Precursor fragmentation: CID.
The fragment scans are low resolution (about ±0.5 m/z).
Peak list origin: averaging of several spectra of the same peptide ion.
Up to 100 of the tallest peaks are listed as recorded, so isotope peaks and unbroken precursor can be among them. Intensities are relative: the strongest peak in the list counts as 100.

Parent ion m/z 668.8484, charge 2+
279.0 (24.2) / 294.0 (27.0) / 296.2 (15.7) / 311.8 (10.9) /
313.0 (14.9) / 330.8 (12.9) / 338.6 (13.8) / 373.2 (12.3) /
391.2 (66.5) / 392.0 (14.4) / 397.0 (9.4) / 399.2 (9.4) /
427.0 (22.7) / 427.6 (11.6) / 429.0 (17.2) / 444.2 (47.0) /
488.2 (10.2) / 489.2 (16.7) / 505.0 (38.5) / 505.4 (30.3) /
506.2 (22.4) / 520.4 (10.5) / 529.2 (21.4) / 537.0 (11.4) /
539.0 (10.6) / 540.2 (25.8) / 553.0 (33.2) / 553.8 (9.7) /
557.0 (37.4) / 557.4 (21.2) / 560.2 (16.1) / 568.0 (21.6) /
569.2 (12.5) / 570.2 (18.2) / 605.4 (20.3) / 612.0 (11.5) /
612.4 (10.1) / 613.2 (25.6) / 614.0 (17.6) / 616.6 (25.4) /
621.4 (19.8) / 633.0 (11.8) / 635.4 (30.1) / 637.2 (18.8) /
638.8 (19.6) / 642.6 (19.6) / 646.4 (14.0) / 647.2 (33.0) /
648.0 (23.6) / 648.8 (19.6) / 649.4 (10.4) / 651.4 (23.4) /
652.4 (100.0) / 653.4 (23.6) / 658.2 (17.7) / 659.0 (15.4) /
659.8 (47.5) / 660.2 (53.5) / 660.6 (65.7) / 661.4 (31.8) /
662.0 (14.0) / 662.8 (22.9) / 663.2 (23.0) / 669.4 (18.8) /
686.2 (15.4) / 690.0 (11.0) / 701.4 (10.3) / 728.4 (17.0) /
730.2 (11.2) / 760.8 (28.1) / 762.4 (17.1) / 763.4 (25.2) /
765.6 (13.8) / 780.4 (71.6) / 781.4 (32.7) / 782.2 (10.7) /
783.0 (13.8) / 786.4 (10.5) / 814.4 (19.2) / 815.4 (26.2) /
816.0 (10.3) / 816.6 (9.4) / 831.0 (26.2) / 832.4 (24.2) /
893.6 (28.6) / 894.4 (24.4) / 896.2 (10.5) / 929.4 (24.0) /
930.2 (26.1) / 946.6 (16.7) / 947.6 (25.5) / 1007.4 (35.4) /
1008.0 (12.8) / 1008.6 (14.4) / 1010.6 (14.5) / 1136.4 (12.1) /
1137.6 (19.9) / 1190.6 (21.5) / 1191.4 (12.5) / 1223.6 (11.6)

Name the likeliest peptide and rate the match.
ISENLQFNPFK [0.99]

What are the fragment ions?
- y2, 294.0
- y3-18, 373.2
- y3, 391.2
- b4, 444.2
- y4, 505.4
- b5-17, 540.2
- b5, 557.4
- y5, 652.4
- y5 iso1, 653.4
- parent-18^2, 660.2
- y6, 780.4
- y6 iso1, 781.4
- b7-18, 814.4
- b7-17, 815.4
- b7, 832.4
- y7, 893.6
- b8-17, 929.4
- y8, 1007.4
- y9, 1136.4
- b10, 1190.6
- b10 iso1, 1191.4
- y10, 1223.6

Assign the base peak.
m/z 652.4 is due to y5, that is, the last 5 residues (FNPFK), charge 1+.

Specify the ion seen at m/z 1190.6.
m/z 1190.6 is assigned as b10, that is, the first 10 residues (ISENLQFNPF), charge 1+.